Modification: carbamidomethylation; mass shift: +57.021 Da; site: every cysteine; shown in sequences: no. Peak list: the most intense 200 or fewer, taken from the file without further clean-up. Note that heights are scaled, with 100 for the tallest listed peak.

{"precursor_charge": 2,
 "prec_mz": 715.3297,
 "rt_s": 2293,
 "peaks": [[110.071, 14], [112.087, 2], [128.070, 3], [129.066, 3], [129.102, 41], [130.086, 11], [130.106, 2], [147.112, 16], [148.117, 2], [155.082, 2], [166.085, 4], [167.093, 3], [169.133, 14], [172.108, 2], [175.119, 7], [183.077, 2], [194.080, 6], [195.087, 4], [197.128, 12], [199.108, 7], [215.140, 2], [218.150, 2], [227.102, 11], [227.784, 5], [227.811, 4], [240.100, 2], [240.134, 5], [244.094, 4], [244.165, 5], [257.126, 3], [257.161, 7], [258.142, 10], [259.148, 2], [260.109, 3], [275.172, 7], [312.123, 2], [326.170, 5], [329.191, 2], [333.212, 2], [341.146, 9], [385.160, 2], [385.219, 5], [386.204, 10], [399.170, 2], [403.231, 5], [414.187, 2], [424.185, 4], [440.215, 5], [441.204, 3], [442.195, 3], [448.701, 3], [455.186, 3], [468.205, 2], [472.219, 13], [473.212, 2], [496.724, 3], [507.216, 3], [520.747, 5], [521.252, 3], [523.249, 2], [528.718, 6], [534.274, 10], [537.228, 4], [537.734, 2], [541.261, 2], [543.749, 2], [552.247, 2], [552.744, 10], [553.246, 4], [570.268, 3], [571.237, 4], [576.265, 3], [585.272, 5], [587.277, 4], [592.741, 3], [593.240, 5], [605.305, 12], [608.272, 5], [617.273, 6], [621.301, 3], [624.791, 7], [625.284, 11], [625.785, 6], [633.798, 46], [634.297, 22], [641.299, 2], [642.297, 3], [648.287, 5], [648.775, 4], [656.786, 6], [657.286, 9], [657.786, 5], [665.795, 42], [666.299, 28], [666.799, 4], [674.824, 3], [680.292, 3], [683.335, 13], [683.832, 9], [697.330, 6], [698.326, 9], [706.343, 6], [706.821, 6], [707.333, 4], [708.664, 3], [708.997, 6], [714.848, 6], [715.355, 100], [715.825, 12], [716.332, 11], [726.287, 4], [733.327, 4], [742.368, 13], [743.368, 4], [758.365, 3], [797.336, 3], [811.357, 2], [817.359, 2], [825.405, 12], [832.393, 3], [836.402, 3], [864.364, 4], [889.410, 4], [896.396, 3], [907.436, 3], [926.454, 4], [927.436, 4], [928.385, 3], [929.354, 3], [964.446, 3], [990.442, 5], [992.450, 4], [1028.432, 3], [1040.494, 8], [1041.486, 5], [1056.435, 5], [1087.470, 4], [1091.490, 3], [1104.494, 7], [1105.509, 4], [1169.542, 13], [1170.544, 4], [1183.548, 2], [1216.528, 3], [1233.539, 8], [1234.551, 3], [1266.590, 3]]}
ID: VPENTM(+15.99)HAMQQK
Assignment confidence: near certain
Lower-ranked matches: none close
PTMs: oxidation on M6 | Elemental formula: C58H96N18O20S2 | Calculated mass: 1428.6490 Da | Matched intensity: 55% | Backbone bonds with an ion: 11 of 11 | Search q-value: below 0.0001 | Observed mass: 1428.645 Da | Residues whose order the peaks leave open: none
Ion assignments:
y1: 147.11
y2: 275.17
y3: 403.23
y4: 534.27
y5: 605.31
y6: 742.37
y7: 889.41
y8: 990.44
y9: 1104.49
y9^2: 552.74
y10: 1233.54
y10^2: 617.27
y11^2: 665.80
b2: 197.13
b3: 326.17
b4: 440.22
b5: 541.26
b8: 896.40
b8^2: 448.70
y1-H2O: 129.10
y1-NH3: 130.09
y2-H2O: 257.16
y2-NH3: 258.14
y3-H2O: 385.22
y3-NH3: 386.20
y7-CH4SO: 825.41
y8-CH4SO: 926.45
y9-CH4SO: 1040.49
y9-NH3: 1087.47
y9-H2O^2: 543.75
y10-CH4SO: 1169.54
y10-NH3: 1216.53
y10-CH4SO^2: 585.27
y10-H2O^2: 608.27
y11-CH4SO: 1266.59
y11-CH4SO^2: 633.80
y11-H2O^2: 656.79
y11-NH3^2: 657.29
b5-H2O: 523.25
b8-CH4SO: 832.39
b10-CH4SO: 1091.49
a2: 169.13
prec-CH4SO^2: 683.34
prec-NH3^2: 706.82
internal PEN: 341.15
internal PENT: 442.20
internal HAMQ: 468.21
internal PENTM(+15.99)H: 726.29
immonium H: 110.07
y1-H2O 13C: 130.11
y1 13C: 148.12
y2-NH3 13C: 259.15
y9^2 13C: 553.25
y11-CH4SO^2 13C: 634.30
y11-NH3^2 13C: 657.79
y11^2 13C: 666.30
y11^2 13C2: 666.80
prec-CH4SO^2 13C: 683.83
y6 13C: 743.37
y10-CH4SO 13C: 1170.54
y10 13C: 1234.55

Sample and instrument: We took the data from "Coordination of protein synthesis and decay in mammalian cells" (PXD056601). Sample species: Mus musculus. The study asks how changes in global protein synthesis rates alter protein degradation and dilution rates in mammalian cells. It combines live-cell imaging and modelling with label-free proteomics of mouse fibroblasts (NIH/3T3) and mouse embryonic stem cells (CGR8) treated with cycloheximide or DMSO vehicle. Digestion enzyme: trypsin. Note that the data were acquired on Orbitrap Exploris 480 with HCD fragmentation.